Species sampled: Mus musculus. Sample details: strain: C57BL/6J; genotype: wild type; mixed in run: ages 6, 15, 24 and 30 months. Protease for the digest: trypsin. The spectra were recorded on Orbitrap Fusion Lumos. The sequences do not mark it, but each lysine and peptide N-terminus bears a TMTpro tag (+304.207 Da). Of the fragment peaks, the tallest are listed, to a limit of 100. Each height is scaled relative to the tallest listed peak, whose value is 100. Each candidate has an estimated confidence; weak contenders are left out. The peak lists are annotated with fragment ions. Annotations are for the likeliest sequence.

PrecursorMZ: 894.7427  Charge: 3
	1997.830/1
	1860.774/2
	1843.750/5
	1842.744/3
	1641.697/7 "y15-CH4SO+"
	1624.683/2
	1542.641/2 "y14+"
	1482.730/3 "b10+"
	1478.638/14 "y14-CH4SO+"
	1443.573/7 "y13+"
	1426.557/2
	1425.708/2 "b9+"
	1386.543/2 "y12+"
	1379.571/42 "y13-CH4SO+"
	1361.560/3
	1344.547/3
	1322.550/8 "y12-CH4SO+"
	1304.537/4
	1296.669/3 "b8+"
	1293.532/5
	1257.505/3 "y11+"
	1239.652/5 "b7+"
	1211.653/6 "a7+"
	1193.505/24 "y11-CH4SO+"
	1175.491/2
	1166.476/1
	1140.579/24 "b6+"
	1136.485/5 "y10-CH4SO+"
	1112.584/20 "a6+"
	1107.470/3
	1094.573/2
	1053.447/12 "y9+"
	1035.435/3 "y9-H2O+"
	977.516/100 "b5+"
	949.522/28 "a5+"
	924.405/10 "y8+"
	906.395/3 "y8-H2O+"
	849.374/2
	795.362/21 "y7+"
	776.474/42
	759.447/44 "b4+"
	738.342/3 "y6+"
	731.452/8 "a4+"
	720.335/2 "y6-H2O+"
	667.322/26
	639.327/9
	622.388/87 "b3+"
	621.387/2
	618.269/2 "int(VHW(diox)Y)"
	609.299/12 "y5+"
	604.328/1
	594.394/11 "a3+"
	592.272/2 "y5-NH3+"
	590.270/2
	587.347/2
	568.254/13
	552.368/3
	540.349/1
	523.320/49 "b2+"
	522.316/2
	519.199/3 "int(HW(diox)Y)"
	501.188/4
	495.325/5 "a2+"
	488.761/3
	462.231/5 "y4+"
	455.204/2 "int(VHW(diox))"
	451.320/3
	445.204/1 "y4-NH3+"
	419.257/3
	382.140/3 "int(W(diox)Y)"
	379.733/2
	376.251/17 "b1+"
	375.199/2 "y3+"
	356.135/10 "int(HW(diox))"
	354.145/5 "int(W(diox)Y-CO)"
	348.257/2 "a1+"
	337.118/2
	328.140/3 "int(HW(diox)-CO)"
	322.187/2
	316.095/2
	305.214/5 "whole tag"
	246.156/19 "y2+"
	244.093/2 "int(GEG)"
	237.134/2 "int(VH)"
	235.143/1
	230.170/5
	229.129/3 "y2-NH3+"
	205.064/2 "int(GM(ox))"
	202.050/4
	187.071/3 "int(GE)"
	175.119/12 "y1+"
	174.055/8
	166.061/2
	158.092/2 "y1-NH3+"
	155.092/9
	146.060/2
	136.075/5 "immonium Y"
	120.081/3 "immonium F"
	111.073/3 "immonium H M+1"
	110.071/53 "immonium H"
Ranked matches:
#1 AFVHW(diox)YVGEGM(ox)EEGEFSEAR: probable
Modifications: dioxidation on W5 and oxidation on M11
Molecular formula: C113[13C]7H169N27[15N]2O39S
Calculated mass: 2681.2029 Da
Error: +1.3 ppm
Cleavages seen: 19 of 19
Measured neutral mass: 2681.206 Da
Order taken from the database: none